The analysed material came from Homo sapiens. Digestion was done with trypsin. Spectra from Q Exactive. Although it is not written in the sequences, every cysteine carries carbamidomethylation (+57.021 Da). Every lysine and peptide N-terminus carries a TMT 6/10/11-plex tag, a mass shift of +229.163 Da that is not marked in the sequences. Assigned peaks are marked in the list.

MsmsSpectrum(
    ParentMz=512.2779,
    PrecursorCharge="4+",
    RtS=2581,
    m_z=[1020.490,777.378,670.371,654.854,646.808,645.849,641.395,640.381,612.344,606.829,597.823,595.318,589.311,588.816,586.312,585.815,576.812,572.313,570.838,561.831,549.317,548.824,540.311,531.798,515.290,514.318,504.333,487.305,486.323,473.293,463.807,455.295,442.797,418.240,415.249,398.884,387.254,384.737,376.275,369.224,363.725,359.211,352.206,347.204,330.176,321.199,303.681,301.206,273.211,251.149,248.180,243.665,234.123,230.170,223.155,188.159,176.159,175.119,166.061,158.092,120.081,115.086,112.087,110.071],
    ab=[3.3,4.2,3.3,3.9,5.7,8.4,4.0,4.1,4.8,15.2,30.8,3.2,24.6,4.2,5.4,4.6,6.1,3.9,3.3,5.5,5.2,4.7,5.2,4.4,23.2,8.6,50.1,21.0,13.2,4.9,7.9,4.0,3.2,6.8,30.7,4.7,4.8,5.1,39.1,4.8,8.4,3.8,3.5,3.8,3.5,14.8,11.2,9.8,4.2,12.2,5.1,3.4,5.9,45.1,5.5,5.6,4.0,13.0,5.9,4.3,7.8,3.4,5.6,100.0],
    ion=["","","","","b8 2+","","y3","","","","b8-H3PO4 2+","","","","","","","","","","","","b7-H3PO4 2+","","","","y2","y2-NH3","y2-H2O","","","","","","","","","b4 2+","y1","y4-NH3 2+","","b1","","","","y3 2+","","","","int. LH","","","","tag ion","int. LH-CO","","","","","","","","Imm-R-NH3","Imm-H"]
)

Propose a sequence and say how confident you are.
ERPRS(ph)LEDLHQK [very high]